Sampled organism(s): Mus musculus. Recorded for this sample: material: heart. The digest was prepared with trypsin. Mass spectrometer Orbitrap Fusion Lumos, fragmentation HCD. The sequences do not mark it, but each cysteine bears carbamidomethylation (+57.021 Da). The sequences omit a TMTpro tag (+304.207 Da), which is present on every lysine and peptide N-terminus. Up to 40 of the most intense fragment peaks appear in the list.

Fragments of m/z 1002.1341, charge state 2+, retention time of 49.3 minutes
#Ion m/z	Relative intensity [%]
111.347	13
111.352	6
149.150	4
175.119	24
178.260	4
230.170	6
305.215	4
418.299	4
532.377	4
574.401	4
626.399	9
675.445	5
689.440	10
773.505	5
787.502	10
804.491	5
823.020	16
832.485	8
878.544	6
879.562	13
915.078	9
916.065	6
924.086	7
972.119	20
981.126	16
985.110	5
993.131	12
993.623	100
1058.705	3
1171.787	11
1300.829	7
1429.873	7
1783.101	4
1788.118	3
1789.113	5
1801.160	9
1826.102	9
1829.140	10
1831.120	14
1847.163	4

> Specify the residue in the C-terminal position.
Arginine (R).

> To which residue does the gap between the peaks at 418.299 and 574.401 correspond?
Taking the difference yields 156.102, in agreement with arginine (R), residue mass 156.101.

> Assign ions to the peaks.
175.12 (y1) | 626.40 (y6) | 1058.71 (y7) | 1171.79 (y8) | 1300.83 (y9) | 1429.87 (y10) | 418.30 (b1) | 574.40 (b2) | 832.49 (b4) | 689.44 (b6 2+) | 787.50 (b8 2+) | 823.02 (b9 2+) | 879.56 (b10 2+) | 1829.14 (b11) | 915.08 (b11 2+) | 675.45 (a3) | 804.49 (a4) | 1801.16 (a11) | 993.13 (precursor-H2O 2+) | 993.62 (precursor-NH3 2+) | 305.22 (whole tag)

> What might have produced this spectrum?
LREELKPVALAR
Est. probability: 0.99
Also possible: none

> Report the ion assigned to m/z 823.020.
The signal at m/z 823.020 corresponds to b9 2+, namely the first 9 residues (LREELKPVA), charge 2+.

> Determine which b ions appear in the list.
b1, b2, b4, b6, b8, b9, b10 and b11.

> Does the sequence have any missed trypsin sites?
1, namely after R2.

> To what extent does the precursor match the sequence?
The error is -0.6 ppm relative to the theoretical m/z of 1002.1347.